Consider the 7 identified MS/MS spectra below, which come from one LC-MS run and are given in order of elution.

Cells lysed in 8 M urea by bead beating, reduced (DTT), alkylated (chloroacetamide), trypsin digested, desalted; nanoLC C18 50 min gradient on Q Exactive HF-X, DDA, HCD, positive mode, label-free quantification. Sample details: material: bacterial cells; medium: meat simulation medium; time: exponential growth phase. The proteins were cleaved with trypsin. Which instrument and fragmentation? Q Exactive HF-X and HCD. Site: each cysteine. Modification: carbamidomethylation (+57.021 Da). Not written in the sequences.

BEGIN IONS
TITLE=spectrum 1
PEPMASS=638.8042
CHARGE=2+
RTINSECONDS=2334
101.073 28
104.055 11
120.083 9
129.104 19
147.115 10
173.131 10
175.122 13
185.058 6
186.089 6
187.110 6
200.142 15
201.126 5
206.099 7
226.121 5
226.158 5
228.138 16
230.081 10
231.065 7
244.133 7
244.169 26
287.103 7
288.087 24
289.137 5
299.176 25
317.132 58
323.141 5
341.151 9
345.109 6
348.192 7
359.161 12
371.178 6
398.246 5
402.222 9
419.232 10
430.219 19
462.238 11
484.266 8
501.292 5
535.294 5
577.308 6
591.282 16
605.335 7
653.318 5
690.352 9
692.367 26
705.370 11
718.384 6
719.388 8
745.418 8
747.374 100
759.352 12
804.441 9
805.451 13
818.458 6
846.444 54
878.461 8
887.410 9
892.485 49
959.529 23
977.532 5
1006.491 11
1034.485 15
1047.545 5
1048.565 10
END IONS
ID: DNDQVQMDALK (high)
Backbone bonds with an ion: 6 of 10
Stretches of unproven order: D1-N2, M7-L10
What each peak is: 101.073 immonium Q | 129.104 y(1)-H2O+ | 705.370 y(6)+ | 104.055 immonium M | 230.081 b(2)+ | 147.115 y(1)+ | 804.441 y(7)+ | 577.308 y(5)+ | 345.109 b(3)+
Probably co-isolated: MGQLVGVEASER, 2+, precursor 638.33. Ions: 175.122 y(1)+ | 317.132 b(3)+ | 430.219 b(4)+ | 462.238 y(4)+ | 591.282 y(5)+ | 690.352 y(6)+ | 747.374 y(7)+ | 846.444 y(8)+ | 959.529 y(9)+

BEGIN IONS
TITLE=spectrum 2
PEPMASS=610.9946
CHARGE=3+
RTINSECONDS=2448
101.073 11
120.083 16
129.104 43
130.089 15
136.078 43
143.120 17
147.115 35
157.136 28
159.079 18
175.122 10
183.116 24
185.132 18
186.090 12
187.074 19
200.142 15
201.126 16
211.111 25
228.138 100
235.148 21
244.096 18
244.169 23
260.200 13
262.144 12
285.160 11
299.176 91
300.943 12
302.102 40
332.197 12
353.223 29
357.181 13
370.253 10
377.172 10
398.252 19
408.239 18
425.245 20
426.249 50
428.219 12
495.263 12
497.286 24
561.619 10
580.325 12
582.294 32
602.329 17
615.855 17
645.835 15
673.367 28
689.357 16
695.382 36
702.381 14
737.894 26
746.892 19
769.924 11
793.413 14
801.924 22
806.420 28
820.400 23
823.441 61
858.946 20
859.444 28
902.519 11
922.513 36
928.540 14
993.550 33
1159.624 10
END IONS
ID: LANEIMDAANNTGAAVKK (high)
Backbone bonds with an ion: 8 of 17
Species: Brochothrix thermosphacta
Stretches of unproven order: D7-A9, N10-K17
What each peak is: 299.176 b(3)+ | 129.104 y(1)-H2O+ | 147.115 y(1)+ | 157.136 a(2)+ | 859.444 y(17)++ | 185.132 b(2)+ | 645.835 y(13)++ | 130.089 y(1)-NH3+ | 702.381 y(14)++ | 428.219 b(4)+ | 902.519 y(9)+ | 1159.624 y(12)+

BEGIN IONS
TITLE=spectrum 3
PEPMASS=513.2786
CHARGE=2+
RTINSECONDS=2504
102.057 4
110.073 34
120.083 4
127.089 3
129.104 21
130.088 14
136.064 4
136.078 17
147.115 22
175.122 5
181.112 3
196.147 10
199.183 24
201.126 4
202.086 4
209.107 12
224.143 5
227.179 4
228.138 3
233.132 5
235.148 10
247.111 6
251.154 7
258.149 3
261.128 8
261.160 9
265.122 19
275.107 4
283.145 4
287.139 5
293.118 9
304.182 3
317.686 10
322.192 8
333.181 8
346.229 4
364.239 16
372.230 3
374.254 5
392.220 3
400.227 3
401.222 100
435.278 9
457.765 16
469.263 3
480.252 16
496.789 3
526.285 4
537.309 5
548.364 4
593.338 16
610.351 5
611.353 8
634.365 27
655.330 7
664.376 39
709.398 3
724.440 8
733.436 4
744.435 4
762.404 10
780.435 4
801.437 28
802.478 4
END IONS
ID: EYVPYLNK (very high)
Backbone bonds with an ion: 5 of 7
Species: Brochothrix thermosphacta
Stretches of unproven order: E1-Y2, Y5-L6
What each peak is: 634.365 y(5)+ | 147.115 y(1)+ | 129.104 y(1)-H2O+ | 265.122 a(2)+ | 136.078 immonium Y | 130.088 y(1)-NH3+ | 317.686 y(5)++ | 293.118 b(2)+ | 261.160 y(2)+ | 537.309 y(4)+ | 275.107 b(2)-H2O+ | 733.436 y(6)+ | 102.057 a(1)+

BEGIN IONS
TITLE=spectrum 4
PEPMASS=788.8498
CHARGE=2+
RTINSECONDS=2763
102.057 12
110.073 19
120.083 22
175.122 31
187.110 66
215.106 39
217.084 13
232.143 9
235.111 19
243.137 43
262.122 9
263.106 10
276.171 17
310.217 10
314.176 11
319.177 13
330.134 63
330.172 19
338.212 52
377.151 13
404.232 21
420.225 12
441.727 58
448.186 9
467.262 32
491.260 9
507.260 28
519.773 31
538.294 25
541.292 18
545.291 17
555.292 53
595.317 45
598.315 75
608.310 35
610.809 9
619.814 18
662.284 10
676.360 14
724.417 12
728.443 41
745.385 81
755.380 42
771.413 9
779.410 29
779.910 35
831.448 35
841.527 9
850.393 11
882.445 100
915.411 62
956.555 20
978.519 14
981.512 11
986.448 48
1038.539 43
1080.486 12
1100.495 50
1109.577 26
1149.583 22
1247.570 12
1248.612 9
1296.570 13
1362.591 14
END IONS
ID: DVDFNACFTSTSGR (very high)
Backbone bonds with an ion: 12 of 13
Stretches of unproven order: D1-V2
What each peak is: 187.110 a(2)+ | 330.134 b(3)+ | 915.411 y(8)+ | 1100.495 y(10)+ | 986.448 y(9)+ | 755.380 y(7)+ | 215.106 b(2)+ | 608.310 y(6)+ | 175.122 y(1)+ | 507.260 y(5)+ | 120.083 immonium F | 1362.591 y(12)+ | 377.151 int. DFN | 319.177 y(3)+ | 420.225 y(4)+ | 1247.570 y(11)+ | 662.284 b(6)+ | 448.186 int. DFNA | 232.143 y(2)+
Probably co-isolated: RYNNSTNTETDIDLPSANVLK, 3+, precursor 789.07. Ions: 728.443 y(7)+ | 841.527 y(8)+ | 850.393 b(7)+ | 956.555 y(9)+ | 1080.486 b(9)+ | 1296.570 b(11)+

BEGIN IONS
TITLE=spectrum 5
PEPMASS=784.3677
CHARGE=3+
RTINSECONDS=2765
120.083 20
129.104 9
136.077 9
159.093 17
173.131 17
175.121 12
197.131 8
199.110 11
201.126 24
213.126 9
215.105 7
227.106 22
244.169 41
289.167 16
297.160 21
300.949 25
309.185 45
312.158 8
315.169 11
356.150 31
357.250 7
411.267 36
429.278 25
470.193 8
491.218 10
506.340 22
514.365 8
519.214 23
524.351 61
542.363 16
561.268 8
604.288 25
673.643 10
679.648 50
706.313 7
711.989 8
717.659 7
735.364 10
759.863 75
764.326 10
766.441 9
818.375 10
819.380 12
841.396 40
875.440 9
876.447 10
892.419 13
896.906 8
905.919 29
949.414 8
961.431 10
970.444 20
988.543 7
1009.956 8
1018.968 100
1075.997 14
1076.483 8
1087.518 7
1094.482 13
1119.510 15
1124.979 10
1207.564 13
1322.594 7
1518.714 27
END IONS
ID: ISNPEEYPVDLSDKCWENR (very high)
Backbone bonds with an ion: 15 of 18
Stretches of unproven order: P8-V9, S12-D13, W16-E17
What each peak is: 1018.968 y(16)++ | 759.863 y(12)++ | 679.648 y(16)+++ | 841.396 y(13)++ | 356.150 int. PEE | 905.919 y(14)++ | 1518.714 y(12)+ | 604.288 y(4)+ | 201.126 b(2)+ | 519.214 int. PEEY | 227.106 int. PE | 297.160 b(3)-H2O+ | 970.444 y(15)++ | 173.131 a(2)+ | 159.093 immonium W | 289.167 y(2)+ | 1119.510 y(18)++ | 1075.997 y(17)++ | 892.419 y(6)+ | 1094.482 y(8)+ | 1207.564 y(9)+ | 175.121 y(1)+ | 315.169 b(3)+ | 199.110 int. PE-CO | 961.431 y(15)-H2O++ | 764.326 y(5)+ | 136.077 immonium Y | 197.131 int. PV | 1076.483 y(8)-H2O+ | 896.906 y(14)-H2O++ | 1009.956 y(16)-H2O++ | 470.193 int. NPEE | 312.158 int. PVD | 215.105 int. VD | 1322.594 y(10)+ | 717.659 y(17)+++

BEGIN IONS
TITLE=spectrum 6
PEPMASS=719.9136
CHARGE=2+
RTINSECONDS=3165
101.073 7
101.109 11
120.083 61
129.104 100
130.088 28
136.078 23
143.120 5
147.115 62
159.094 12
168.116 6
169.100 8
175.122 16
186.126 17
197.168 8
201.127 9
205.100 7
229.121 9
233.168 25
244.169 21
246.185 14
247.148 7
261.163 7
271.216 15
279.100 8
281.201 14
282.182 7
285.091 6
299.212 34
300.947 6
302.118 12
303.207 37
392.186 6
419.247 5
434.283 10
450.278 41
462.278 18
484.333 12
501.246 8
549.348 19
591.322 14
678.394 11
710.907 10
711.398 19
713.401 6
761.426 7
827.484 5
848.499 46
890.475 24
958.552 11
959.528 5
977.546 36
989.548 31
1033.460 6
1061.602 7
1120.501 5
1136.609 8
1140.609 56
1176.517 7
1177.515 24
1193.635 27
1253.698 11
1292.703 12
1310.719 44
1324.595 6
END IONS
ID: KGIYEGLEVFGVK (very high)
Backbone bonds with an ion: 11 of 12
Species: Brochothrix thermosphacta
Stretches of unproven order: G6-L7
What each peak is: 129.104 y(1)-H2O+ | 147.115 y(1)+ | 120.083 immonium F | 1140.609 y(10)+ | 848.499 y(8)+ | 1310.719 y(12)+ | 450.278 y(4)+ | 303.207 y(3)+ | 977.546 y(9)+ | 299.212 b(3)+ | 989.548 b(9)+ | 130.088 y(1)-NH3+ | 1193.635 b(11)+ | 890.475 b(8)+ | 136.078 immonium Y | 549.348 y(5)+ | 711.398 precursor-NH3++ | 462.278 b(4)+ | 186.126 b(2)+ | 271.216 a(3)+ | 281.201 b(3)-H2O+ | 246.185 y(2)+ | 591.322 b(5)+ | 1292.703 b(12)+ | 678.394 y(6)+ | 1253.698 y(11)+ | 101.109 a(1)+ | 434.283 a(4)+ | 710.907 precursor-H2O++ | 201.127 int. EV-CO | 229.121 int. EV | 1136.609 b(10)+ | 169.100 b(2)-NH3+ | 282.182 b(3)-NH3+ | 761.426 b(7)+ | 247.148 int. VF | 205.100 int. FG | 168.116 b(2)-H2O+ | 959.528 y(9)-H2O+

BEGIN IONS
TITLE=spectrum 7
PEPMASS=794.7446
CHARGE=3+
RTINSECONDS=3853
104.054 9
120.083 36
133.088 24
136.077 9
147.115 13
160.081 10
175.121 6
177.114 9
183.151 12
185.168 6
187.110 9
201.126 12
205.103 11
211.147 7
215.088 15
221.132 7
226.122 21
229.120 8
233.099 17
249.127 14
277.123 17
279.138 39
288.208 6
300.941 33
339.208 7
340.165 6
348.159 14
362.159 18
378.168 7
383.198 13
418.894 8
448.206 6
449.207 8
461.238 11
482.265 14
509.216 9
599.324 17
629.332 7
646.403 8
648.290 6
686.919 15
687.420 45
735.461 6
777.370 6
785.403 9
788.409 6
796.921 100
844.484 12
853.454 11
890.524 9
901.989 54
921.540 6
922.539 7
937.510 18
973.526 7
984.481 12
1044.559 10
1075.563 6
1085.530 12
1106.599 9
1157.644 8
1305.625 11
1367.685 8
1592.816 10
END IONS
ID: MTFEAPLPQNFTDMIETLRK (high)
Backbone bonds with an ion: 9 of 19
Species: Brochothrix thermosphacta
Stretches of unproven order: M1-T2, F3-E4, P8-F11, T12-D13, M14-I15, E16-R19
What each peak is: 796.921 y(13)++ | 901.989 y(15)++ | 120.083 immonium F | 362.159 b(3)-H2O+ | 937.510 y(16)++ | 233.099 b(2)+ | 215.088 b(2)-H2O+ | 348.159 int. FEA | 147.115 y(1)+ | 205.103 a(2)+ | 853.454 y(14)++ | 1592.816 y(13)+ | 104.054 immonium M | 890.524 y(7)+ | 1106.599 y(9)+ | 509.216 b(4)+ | 646.403 y(5)+ | 449.207 int. TFEA | 339.208 int. LPQ | 1075.563 y(18)++ | 340.165 int. PQN | 788.409 y(13)-NH3++